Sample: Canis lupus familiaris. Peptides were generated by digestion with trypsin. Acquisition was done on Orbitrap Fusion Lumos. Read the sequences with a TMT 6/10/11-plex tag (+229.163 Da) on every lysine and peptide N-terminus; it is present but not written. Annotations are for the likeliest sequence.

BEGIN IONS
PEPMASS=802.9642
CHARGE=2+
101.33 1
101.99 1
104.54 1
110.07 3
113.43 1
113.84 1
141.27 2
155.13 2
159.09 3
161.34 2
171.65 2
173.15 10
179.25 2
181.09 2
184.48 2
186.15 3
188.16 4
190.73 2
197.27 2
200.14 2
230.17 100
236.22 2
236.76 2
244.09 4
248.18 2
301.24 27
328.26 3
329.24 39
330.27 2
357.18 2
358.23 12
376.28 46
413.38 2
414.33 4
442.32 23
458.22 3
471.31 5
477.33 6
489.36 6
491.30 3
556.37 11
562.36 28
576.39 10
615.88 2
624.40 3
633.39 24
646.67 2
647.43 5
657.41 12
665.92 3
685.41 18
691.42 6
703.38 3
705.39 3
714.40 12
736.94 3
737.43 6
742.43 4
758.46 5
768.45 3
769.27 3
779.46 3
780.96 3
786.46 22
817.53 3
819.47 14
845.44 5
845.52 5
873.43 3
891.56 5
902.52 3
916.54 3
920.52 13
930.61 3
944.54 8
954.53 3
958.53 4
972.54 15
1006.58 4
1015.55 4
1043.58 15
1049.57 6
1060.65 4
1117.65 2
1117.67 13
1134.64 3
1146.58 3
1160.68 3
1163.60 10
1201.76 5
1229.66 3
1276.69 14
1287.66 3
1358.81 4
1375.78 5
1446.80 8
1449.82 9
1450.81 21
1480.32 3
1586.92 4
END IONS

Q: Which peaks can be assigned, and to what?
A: immonium W 159.09; tag ion 230.17; int(NE) 244.09; a1 301.24; b1 329.24; int(INE) 357.18; y1 376.28; a2 414.33; b2 442.32; int(INET) 458.22; b3 556.37; y2 562.36; y3 633.39; a4 657.41; b4 685.41; a5 758.46; b5-H2O 768.45; b5 786.46; y4 819.47; y5 920.52; a6 944.54; b6-H2O 954.53; b6 972.54; b7 1043.58; y6 1049.57; y7-NH3 1146.58; y7 1163.60; b8 1229.66; y8 1276.69

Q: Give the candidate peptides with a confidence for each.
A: VINETWAWK
Probability: 99%

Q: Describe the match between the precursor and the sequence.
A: Calculation gives m/z 802.9637, hence an error of +0.6 ppm.